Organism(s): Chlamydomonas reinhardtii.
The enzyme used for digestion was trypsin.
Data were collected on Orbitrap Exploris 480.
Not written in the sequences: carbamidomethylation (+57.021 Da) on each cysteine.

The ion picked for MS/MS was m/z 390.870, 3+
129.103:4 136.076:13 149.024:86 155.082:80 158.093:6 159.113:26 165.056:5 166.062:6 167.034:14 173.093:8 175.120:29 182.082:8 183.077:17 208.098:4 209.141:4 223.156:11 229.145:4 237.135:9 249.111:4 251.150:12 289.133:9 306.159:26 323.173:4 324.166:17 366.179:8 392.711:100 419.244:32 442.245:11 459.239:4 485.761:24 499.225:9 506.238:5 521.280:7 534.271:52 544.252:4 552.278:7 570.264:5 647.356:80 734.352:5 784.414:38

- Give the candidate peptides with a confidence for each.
  EASVHLDLMR, 99%

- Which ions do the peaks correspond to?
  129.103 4 n/a
136.076 13 n/a
149.024 86 n/a
155.082 80 n/a
158.093 6 y1-17
159.113 26 n/a
165.056 5 n/a
166.062 6 n/a
167.034 14 n/a
173.093 8 a2
175.120 29 y1
182.082 8 n/a
183.077 17 b2-18
208.098 4 n/a
209.141 4 int. VH-28
223.156 11 int. HL-28
229.145 4 n/a
237.135 9 int. VH
249.111 4 n/a
251.150 12 int. HL
289.133 9 y2-17
306.159 26 y2
323.173 4 n/a
324.166 17 int. SVH
366.179 8 int. HLD
392.711 100 y6^2
419.244 32 y3
442.245 11 y7^2
459.239 4 n/a
485.761 24 y8^2
499.225 9 n/a
506.238 5 b5-18
521.280 7 y9^2
534.271 52 y4
544.252 4 n/a
552.278 7 n/a
570.264 5 n/a
647.356 80 y5
734.352 5 b7-18
784.414 38 y6

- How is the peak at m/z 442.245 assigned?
  m/z: 442.245 | Ion: y7^2 | Description: the last 7 residues (VHLDLMR), charge 2+

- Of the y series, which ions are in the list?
  y1, y2, y3, y4, y5, y6, y7, y8 and y9.

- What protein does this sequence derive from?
  Uncharacterized protein mtA4 (mtA4, Q6PLP7), residues 343 to 352; it is shared, with other genes numbering 1.

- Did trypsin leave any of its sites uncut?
  Missed cleavages: none.